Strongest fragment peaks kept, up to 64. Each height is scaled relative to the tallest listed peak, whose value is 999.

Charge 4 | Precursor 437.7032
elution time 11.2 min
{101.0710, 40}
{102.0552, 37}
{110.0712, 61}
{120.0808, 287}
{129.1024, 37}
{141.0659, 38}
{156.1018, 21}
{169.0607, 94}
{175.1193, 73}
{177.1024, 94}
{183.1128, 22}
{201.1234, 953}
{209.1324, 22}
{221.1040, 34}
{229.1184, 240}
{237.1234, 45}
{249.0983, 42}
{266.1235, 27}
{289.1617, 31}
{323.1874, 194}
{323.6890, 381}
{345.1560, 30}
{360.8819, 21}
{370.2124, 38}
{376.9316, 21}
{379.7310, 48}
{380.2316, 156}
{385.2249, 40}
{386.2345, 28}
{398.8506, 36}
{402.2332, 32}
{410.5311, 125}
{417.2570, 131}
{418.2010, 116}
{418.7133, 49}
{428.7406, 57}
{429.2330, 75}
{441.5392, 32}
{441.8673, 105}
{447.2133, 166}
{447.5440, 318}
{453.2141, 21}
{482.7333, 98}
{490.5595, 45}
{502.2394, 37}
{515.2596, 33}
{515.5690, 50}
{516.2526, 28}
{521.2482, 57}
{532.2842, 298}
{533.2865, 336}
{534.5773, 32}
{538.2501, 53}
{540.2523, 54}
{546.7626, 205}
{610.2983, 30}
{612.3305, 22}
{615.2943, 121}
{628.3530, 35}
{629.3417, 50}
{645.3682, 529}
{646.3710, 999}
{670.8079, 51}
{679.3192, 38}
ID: EGGFQHQEGGFRENR
Assignment confidence: confident, 99%
Lower-ranked matches: -
Modifications: none
Formula: C73H106N26O25
Mass error: +0.8 ppm
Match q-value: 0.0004
Measured neutral mass: 1746.784 Da
Order not shown by the fragments: E8-R12
Fragment assignments: F immonium at 120.0808, y9^2 at 546.7626, y10^3 at 410.5311, y10^2 at 615.2943, y3 at 418.2010, y8^2 at 482.7333, b2-H2O at 169.0607, y1 at 175.1193, H immonium at 110.0712, y13^3 at 521.2482, y14^3 at 540.2523, y9-NH3^2 at 538.2501, y11-NH3^2 at 670.8079, Q immonium at 101.0710, y11^2 at 679.3192, a1 at 102.0552, y12^3 at 502.2394, y2 at 289.1617, y11^3 at 453.2141, y12^4 at 376.9316

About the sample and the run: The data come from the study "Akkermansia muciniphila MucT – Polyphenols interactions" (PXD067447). Sample species: Akkermansia muciniphila ATCC BAA-835. Sample conditions: strain: MucT (ATCC BAA-835); material: cells; medium: basal medium; treatment: vehicle control; time: 12 h. Proteins were proteolysed with trypsin. Acquired on Orbitrap Exploris 480 with HCD.